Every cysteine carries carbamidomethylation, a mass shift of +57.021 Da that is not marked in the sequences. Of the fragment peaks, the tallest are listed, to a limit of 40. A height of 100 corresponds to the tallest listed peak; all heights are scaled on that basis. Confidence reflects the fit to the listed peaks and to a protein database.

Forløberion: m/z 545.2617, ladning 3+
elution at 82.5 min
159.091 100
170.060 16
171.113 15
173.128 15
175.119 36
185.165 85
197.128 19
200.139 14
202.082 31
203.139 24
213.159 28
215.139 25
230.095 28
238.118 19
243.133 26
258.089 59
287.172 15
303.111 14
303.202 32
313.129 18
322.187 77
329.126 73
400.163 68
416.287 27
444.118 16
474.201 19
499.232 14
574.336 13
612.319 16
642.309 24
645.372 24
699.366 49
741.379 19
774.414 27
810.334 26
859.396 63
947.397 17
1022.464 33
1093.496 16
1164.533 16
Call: VLPCAAYCN(-nh3)GELGVK
Est. probability: 70%
Other candidates: another sequence or form 30%
Matched peaks: 303.202 -> y3, 416.287 -> y4, 699.366 -> y7, 859.396 -> y8, 1022.464 -> y9, 1093.496 -> y10, 1164.533 -> y11, 213.159 -> b2, 612.319 -> b6, 185.165 -> a2, 303.111 -> internal CAA, 329.126 -> internal PCA, 400.163 -> internal PCAA, 444.118 -> internal CN(-nh3)GE

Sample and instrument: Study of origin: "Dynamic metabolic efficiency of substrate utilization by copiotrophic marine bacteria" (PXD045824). Organisms in this study: Alteromonas macleodii and Ruegeria pomeroyi DSS-3. Experimental condition: strain: DSS-3; material: cells; medium: acetate. The peptides result from digestion with trypsin. Analysis was carried out on Orbitrap Fusion.